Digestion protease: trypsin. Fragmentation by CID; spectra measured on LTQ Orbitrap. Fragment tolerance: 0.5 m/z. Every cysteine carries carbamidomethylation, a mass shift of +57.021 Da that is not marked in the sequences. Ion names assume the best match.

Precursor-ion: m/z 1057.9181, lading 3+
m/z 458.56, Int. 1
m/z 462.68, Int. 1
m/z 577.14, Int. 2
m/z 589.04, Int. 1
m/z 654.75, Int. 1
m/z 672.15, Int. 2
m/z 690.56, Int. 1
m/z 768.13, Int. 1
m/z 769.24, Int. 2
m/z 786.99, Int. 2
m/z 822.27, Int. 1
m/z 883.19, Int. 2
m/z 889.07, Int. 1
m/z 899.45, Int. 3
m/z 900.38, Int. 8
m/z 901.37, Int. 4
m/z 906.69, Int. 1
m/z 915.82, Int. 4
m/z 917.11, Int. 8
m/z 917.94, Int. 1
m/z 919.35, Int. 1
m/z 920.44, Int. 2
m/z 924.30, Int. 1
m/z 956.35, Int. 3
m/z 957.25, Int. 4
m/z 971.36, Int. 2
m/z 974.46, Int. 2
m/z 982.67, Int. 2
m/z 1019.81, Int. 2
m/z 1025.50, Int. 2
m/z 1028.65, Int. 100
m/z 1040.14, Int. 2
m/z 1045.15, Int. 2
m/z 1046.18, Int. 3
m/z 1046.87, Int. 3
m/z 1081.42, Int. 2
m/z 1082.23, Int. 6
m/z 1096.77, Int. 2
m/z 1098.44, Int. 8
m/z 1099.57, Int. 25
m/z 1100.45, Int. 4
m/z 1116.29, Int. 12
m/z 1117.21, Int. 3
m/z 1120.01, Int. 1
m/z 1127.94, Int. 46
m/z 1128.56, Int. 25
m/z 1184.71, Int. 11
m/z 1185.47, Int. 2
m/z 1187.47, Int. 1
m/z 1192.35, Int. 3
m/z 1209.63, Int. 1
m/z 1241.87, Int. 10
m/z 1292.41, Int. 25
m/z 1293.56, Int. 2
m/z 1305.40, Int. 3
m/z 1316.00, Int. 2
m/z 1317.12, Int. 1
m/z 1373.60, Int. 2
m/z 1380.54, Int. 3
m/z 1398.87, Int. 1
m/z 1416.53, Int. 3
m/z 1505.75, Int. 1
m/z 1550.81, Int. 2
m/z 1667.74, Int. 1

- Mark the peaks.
  b_8-NH3 = 900.38, y_16(2+) = 915.82, b_8 = 917.11, b_8+i = 917.94, b_9-H2O = 956.35, b_9-NH3 = 957.25, y_18(2+) = 1028.65, b_10 = 1045.15, b_11-H2O = 1098.44, y_20(2+) = 1099.57, b_11 = 1116.29, b_11+i = 1117.21, y_21(2+) = 1127.94, y_22(2+) = 1184.71, y_10 = 1192.35, y_23(2+) or b_23(2+) = 1241.87, y_24(2+) = 1292.41, y_11 = 1305.40

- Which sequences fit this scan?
  1. FLNTLTNLGAAPEPNLTVLWSTKLPEGFK (99%)

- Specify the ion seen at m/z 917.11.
  The peak at m/z 917.11 comes from b_8, that is, the first 8 residues (FLNTLTNL), charge 1+.

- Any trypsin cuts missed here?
  missed=1; after K23.

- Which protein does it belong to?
  Formate acetyltransferase (C8U37_10827, A0A2T5IKY9), residues 345 to 373.